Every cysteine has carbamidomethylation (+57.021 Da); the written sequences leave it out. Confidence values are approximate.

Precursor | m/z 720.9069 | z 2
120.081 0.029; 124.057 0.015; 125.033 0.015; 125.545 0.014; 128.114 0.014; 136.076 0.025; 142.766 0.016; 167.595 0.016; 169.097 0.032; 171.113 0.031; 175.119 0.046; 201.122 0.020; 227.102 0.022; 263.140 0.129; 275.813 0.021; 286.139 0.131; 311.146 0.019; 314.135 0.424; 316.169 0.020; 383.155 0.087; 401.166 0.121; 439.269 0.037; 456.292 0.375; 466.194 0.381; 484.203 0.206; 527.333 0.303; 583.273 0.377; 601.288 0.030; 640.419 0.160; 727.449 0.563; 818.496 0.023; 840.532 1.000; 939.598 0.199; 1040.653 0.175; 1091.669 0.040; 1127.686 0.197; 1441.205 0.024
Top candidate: (fo)-GDISTVISLAPALR (highly likely, 85%)
Mods: formylation on the N-terminus
Formula: C63H109N17O21
Precursor mass error: +0.6 ppm
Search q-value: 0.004
Measured neutral mass: 1439.799 Da
Identified fragments: 169.097 = AP internal, 175.119 = y1, 201.122 = IS internal, 286.139 = a3, 314.135 = b3, 383.155 = b4-H2O, 401.166 = b4, 439.269 = y4-NH3, 456.292 = y4, 484.203 = b5-H2O, 527.333 = y5, 583.273 = b6-H2O, 601.288 = b6, 640.419 = y6, 727.449 = y7, 840.532 = y8, 939.598 = y9, 1040.653 = y10, 1127.686 = y11

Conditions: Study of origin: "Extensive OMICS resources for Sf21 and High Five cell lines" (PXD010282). Organisms in this study: Spodoptera frugiperda and Trichoplusia ni. Experimental condition: strain: High Five; material: cells; extract: tryptic peptides, high pH reversed-phase prefractionated; method: MaxQuant Andromeda peak list, HCD FTMS. The digest was prepared with trypsin. Note that fragments of known charge are reported as if singly charged.